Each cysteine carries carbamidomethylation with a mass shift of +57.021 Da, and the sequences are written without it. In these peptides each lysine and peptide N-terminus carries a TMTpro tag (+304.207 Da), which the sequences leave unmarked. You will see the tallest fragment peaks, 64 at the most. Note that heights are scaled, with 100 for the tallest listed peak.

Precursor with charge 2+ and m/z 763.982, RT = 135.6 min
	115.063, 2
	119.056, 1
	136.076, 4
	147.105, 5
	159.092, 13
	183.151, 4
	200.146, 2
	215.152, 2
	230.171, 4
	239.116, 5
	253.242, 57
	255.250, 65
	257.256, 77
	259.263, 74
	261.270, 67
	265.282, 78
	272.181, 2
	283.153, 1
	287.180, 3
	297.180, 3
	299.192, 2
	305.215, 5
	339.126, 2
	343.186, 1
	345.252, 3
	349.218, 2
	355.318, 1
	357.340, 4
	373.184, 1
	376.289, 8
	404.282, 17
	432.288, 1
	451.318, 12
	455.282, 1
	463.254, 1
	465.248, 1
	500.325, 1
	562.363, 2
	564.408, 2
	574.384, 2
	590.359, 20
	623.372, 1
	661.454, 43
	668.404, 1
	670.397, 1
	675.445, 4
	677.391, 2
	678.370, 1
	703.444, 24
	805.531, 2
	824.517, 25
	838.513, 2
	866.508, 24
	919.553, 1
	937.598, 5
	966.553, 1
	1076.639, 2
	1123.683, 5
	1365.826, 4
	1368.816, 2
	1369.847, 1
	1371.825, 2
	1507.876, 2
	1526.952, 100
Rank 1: VWIYPIK (confident)
Elemental formula: C64[13C]14H121N11[15N]4O15; Theoretical neutral mass: 1525.9518 Da; Backbone bonds with an ion: 6 of 6; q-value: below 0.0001; Observed mass: 1525.949 Da; Order not fixed by the main ion series: none
Assigned peaks:
mz,ion
136.076,immonium Y
159.092,immonium W
305.215,tag ion
376.289,a1
404.282,b1
451.318,y1
562.363,a2
564.408,y2
590.359,b2
661.454,y3
675.445,a3
703.444,b3
824.517,y4
838.513,a4
866.508,b4
937.598,y5
1076.639,b6
1123.683,y6
1526.952,parent

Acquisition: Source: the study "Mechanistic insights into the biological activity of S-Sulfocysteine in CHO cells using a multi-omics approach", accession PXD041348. Source organism: Cricetulus griseus. Conditions of this sample: run type: fraction series; strain: CHO-K1 GS; material: cells; extract: tryptic peptides, high pH reversed-phase fraction; fraction: fraction 4. The digest was prepared with trypsin. Source instrument: timsTOF Pro.